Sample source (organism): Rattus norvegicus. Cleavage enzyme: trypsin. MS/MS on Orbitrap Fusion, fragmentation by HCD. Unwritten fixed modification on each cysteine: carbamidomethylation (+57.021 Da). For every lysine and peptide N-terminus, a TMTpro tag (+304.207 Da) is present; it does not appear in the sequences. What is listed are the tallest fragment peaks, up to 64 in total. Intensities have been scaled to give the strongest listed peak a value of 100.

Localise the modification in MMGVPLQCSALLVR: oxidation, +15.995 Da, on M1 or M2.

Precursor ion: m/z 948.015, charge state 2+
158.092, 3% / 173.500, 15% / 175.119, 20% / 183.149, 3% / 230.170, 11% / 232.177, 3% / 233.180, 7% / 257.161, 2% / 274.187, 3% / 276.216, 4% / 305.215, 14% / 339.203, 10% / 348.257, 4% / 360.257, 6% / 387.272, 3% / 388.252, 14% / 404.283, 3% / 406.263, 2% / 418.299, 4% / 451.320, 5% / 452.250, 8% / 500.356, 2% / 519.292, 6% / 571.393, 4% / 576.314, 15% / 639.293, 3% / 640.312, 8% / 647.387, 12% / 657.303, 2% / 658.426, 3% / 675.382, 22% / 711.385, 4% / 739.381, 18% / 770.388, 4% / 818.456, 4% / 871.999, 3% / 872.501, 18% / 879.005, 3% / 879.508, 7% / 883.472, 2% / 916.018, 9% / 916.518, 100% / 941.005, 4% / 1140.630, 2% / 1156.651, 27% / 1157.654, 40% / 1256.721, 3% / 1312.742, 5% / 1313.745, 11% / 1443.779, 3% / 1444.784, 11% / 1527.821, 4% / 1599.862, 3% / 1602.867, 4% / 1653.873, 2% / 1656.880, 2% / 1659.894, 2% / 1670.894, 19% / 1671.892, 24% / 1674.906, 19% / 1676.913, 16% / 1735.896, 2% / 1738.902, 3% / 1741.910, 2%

The site is M1, that is, M[Oxidation]MGVPLQCSALLVR. Supporting ion data: b1 at 452.250 and y13 at 1443.779. Fit: M1, not M2.

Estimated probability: 0.99
Marked peaks: y1 = 175.119; y2 = 274.187; y3 = 387.272; y4 = 500.356; y5 = 571.393; y6 = 658.426; y7 = 818.456; y10 = 1156.651; y12 = 1312.742; y13 = 1443.779; b1 = 452.250; b3 = 640.312; b4 = 739.381; y1-NH3 = 158.092; y2-NH3 = 257.161; b2-CH4SO = 519.292; b3-CH4SO = 576.314; b4-CH4SO = 675.382; a4 = 711.385; precursor-CH4SO^2+ = 916.018; tag ion = 305.215